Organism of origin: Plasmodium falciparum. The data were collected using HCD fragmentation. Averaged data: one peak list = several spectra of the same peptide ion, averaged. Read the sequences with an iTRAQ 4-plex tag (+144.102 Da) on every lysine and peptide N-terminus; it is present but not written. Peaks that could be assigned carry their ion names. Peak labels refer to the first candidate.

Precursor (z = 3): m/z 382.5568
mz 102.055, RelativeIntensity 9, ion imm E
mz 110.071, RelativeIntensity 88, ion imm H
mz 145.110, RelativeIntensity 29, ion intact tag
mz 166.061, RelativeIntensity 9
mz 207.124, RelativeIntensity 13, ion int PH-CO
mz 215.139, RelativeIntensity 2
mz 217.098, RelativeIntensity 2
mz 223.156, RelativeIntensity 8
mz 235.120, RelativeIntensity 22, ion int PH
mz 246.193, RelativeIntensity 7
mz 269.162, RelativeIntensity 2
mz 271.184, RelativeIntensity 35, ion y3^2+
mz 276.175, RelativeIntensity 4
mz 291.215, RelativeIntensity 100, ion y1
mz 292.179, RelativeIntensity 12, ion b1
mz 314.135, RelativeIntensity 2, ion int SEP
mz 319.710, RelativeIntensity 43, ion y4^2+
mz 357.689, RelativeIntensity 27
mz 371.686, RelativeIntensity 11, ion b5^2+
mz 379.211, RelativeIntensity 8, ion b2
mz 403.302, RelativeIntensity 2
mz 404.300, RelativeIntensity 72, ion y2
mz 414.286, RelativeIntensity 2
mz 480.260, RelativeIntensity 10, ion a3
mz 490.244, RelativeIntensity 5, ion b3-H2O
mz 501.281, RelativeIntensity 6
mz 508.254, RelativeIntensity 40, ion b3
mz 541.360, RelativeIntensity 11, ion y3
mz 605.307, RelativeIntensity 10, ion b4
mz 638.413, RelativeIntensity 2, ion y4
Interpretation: FSEPHIK (high)
Monoisotopic mass: 1144.6484 Da
Share of listed intensity explained: 88%
Bonds covered: 6 of 6